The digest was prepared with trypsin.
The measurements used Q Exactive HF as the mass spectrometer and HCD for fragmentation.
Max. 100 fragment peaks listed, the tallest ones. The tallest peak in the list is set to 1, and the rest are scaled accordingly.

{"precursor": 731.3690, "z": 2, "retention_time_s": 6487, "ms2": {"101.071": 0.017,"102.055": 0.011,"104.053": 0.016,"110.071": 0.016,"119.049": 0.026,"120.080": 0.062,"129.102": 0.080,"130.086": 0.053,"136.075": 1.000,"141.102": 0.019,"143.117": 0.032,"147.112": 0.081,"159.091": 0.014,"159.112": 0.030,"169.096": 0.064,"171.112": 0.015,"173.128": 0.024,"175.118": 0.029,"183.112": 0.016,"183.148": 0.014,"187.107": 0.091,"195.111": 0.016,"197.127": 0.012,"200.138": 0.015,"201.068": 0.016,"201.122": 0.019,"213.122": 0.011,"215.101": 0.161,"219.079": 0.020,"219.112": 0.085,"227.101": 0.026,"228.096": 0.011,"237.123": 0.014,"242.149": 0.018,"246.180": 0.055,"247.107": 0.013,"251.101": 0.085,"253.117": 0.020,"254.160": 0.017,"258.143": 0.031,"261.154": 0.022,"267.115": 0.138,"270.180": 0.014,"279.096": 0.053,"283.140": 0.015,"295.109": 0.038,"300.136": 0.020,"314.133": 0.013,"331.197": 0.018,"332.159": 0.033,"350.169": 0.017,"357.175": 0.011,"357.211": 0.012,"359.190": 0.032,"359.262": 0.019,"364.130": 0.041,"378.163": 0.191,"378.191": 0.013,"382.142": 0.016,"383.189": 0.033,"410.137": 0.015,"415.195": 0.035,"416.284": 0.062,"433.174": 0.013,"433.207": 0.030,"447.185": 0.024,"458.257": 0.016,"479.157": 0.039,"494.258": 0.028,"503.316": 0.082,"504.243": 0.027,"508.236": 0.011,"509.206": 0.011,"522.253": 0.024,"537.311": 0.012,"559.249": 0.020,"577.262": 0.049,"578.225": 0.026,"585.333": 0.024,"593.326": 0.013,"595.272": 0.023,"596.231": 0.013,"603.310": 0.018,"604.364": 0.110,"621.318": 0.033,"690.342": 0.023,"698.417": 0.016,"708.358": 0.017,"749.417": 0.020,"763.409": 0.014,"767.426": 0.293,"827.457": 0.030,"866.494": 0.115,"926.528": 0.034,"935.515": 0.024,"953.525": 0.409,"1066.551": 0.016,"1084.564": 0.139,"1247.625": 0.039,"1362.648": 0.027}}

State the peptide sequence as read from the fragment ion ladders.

Converting the precursor at m/z 731.3690 (2+) to neutral mass gives 1460.723 Da.

Reading the y ions from the C-terminus, with water plus a proton (19.018) as the start:
y1 147.112: +128.094 = K
y2 246.180: +99.068 = V
y3 359.262: +113.082 = L/I
y4 416.284: +57.022 = G
y5 503.316: +87.032 = S
y6 604.364: +101.048 = T
y7 767.426: +163.062 = Y
y8 866.494: +99.068 = V
y9 953.525: +87.031 = S
y10 1084.564: +131.039 = M
y11 1247.625: +163.061 = Y
y12 1362.648: +115.023 = D
Final y -> MH+: 99.08 = V

From a start of one proton (1.007), the b ions read from the N-terminal end:
b2 215.101: +214.094 = a mass that would fit D + V
b3 378.163: +163.062 = Y
b4 509.206: +131.043 = M
b5 596.231: +87.025 = S

The matched peptide reads VDYMSVYTSGLVK and has a calculated mass of 1460.722 Da. Note that the steps do not separate L from I.

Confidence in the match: secure
Explained peaks:
147.112,y1
246.180,y2
359.262,y3
416.284,y4
503.316,y5
604.364,y6
767.426,y7
866.494,y8
953.525,y9
1084.564,y10
1247.625,y11
1362.648,y12
215.101,b2
378.163,b3
509.206,b4
596.231,b5
129.102,y1-H2O
130.086,y1-NH3
749.417,y7-H2O
935.515,y9-H2O
1066.551,y10-H2O
578.225,b5-H2O
187.107,a2
350.169,a3
143.117,GL-CO internal
171.112,GL internal
201.068,MS-H2O internal
219.079,MS internal
251.101,DY-CO internal
258.143,SGL internal
267.115,YM-CO internal
270.180,GLV internal
279.096,DY internal
295.109,YM internal
357.211,SGLV internal
359.190,TSGL internal
364.130,YMS-H2O internal
382.142,YMS internal
410.137,DYM internal
104.053,immonium M
136.075,immonium Y